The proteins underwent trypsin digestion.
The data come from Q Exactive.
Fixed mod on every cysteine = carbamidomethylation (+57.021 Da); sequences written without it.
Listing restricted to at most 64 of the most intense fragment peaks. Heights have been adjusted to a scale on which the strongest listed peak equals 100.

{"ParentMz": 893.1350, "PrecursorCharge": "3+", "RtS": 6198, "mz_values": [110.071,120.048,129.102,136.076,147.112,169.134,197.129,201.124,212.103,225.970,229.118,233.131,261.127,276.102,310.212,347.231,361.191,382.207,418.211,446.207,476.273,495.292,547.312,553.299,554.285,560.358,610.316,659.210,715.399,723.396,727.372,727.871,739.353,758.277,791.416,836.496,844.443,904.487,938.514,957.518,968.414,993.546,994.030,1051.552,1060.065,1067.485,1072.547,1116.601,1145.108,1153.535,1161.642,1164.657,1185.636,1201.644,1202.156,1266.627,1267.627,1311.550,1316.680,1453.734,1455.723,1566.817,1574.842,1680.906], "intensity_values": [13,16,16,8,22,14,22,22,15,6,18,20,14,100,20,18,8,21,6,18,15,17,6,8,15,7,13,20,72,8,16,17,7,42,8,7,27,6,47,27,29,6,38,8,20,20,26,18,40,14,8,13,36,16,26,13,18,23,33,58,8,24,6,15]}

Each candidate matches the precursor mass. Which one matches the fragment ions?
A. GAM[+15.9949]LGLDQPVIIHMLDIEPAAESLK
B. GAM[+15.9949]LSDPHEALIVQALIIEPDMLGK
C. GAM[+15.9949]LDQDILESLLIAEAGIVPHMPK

Answer: A, GAM[+15.9949]LGLDQPVIIHMLDIEPAAESLK. Looking at matched b and y ions, we get 20 for A, 4 for B and 4 for C.

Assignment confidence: 0.99
Interpreted peaks: b3 276.102, y7 715.399, y13 1453.734, y17++ 938.514, y21++ 1145.108, y18-NH3++ 994.030, y11 1185.636, y12 1316.680, y8 844.443, y9 957.518, y10 1072.547, y22++ isotope 1202.156, y14 1566.817, internal PV 197.129, internal SL 201.124, y1 147.112, b5-CH4SO 382.207, y19++ 1060.065, internal PVI 310.212, internal M[+15.9949]L-CO 233.131, y3 347.231, internal LD 229.118, b5 446.207, y20++ 1116.601, b6-CH4SO 495.292, y13++ isotope 727.871, y1-H2O 129.102, y22++ 1201.644, y13++ 727.372, y4 476.273, b3-CH4SO 212.103, internal PV-CO 169.134, internal M[+15.9949]L 261.127, imm(H) 110.071, b7-CH4SO 610.316, y19-NH3++ 1051.552, internal PVIIH 560.358, y5 547.312, a5 418.211, y18-H2O++ 993.546